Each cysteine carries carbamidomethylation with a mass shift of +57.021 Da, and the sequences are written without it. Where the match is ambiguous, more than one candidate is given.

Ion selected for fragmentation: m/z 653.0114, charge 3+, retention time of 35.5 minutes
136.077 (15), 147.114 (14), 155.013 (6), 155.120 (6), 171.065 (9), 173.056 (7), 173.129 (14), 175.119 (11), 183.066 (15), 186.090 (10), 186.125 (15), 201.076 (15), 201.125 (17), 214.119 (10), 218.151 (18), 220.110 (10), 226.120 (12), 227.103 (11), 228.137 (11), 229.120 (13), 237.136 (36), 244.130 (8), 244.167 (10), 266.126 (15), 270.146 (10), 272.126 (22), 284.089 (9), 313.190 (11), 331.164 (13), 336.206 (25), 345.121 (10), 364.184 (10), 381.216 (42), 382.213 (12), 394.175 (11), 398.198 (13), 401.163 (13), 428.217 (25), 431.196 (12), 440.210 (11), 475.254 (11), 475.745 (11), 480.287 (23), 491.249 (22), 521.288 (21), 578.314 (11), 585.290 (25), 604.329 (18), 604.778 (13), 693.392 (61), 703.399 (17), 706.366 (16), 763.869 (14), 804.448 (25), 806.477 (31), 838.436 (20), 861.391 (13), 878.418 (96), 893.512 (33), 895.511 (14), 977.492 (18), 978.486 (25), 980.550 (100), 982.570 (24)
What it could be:
#1 VHVGQGQDGVSSINVVYAK: 99%
Modified residues: none
Intensity explained: 60%
Bond coverage: 14 of 18
Protein match: Jacalin-related lectin 33 (JAL33, O04311)
Annotation: y1 147.114, y2 218.151, y3 381.216, y4 480.287, y6 693.392, y7 806.477, y8 893.512, y9 980.550, b2 237.136, b3 336.206, b5 521.288, b6 578.314, b7 706.366, b9 878.418, b10 977.492, y2-NH3 201.125, y3-NH3 364.184, b9-NH3 861.391, b9-NH3^2 431.196, int. DG 173.056, int. GQ 186.090, int. NV-CO 186.125, int. NV 214.119, int. GVS-H2O 226.120, int. IN 228.137, int. GVS 244.130, int. DGV 272.126, int. NVV 313.190, int. GVSS 331.164, imm(Y) 136.077

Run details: Conditions of this sample: organism: Arabidopsis thaliana; strain: Columbia; material: submerged culture medium; genotype: wild type; medium: B5 liquid medium with 1% sucrose; extract: Lys-C/trypsin digest. Digestion protease: trypsin. Spectra from Q Exactive, fragmentation method HCD.